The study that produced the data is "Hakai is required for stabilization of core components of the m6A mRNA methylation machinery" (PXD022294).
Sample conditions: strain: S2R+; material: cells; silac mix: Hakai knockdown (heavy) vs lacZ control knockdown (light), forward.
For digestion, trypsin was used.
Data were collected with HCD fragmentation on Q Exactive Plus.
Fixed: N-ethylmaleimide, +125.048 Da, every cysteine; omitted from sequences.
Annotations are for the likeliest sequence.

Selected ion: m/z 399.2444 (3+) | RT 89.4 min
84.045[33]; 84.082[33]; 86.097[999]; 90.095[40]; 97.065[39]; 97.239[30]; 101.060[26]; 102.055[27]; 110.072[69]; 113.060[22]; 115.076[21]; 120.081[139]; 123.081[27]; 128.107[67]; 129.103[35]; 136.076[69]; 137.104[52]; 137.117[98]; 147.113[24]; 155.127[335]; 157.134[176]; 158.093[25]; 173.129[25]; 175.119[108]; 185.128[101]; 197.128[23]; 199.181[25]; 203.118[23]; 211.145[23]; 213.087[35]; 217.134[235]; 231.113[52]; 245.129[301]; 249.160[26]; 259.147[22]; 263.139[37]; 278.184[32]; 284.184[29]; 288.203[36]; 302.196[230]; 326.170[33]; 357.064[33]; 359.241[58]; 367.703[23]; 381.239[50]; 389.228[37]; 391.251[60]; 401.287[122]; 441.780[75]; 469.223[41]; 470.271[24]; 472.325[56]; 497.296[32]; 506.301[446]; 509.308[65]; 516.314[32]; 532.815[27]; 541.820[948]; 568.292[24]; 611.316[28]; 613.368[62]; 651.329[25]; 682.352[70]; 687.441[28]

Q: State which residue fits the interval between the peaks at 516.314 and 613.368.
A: The gap is 97.054, which matches proline (P), residue mass 97.053.

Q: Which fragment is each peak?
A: 175.119 (y1); 288.203 (y2); 401.287 (y3); 516.314 (y4); 613.368 (y5); 441.780 (y7^2); 506.301 (y8^2); 541.820 (y9^2); 185.128 (b2); 470.271 (b4); 158.093 (y1-NH3); 497.296 (y8-H2O^2); 532.815 (y9-H2O^2); 157.134 (a2); 211.145 (int(LP)); 213.087 (int(PD)); 326.170 (int(LPD)); 84.045 (imm E-H2O); 86.097 (imm L/I); 102.055 (imm E)

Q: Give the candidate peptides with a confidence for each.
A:
  LAERLPDLLR, 99%

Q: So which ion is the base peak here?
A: m/z: 86.097 | Ion: imm L/I | Description: the immonium ion of leucine or isoleucine

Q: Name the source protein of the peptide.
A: CG2124 (CG2124, Q86CW0), residues 376 to 385 (not unique: other genes encoding it, 1).